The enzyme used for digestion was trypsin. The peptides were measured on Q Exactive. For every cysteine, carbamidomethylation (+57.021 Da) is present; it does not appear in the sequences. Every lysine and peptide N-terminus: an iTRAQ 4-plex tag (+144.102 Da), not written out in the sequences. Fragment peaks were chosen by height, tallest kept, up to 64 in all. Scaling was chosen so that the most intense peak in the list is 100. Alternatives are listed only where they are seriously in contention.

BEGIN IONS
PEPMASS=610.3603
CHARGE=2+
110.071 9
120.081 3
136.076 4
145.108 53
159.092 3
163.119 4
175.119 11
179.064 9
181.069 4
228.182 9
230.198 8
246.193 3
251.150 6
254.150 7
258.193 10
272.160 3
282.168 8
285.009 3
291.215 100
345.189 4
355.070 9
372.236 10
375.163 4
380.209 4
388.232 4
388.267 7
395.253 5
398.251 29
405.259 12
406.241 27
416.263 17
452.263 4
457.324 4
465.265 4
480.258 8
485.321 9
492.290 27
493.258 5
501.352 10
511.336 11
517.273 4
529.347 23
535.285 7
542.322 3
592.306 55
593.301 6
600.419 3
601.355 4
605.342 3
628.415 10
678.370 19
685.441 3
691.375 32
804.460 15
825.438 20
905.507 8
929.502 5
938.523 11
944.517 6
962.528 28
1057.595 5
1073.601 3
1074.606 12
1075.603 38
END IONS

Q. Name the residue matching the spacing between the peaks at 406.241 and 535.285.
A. Here the gap is 129.044, a match for glutamate (E) with its residue mass of 129.043.

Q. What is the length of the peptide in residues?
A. 9 residues long.

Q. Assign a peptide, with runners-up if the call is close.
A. IGTLVGEDK [almost certain, 99%]

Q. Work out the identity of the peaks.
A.
145.108 → intact tag
230.198 → a1
254.150 → GTL-H2O internal
258.193 → b1
272.160 → GTL internal
291.215 → y1
388.232 → y2-H2O
388.267 → a3
398.251 → b3-H2O
406.241 → y2
416.263 → b3
501.352 → a4
511.336 → b4-H2O
517.273 → y3-H2O
529.347 → b4
535.285 → y3
592.306 → y4
600.419 → a5
601.355 → p-H2O++
628.415 → b5
685.441 → b6
691.375 → y5
804.460 → y6
905.507 → y7
929.502 → b8
944.517 → y8-H2O
962.528 → y8

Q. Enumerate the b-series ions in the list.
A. b1, b3, b4, b5, b6 and b8.

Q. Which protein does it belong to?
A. NADH dehydrogenase [ubiquinone] 1 alpha subcomplex subunit 12 (Ndufa12, Q7TMF3), residues 35 to 43.

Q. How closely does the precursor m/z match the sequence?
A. The error is -0.2 ppm relative to the theoretical m/z of 610.3604.

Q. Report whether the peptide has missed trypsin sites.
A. None present.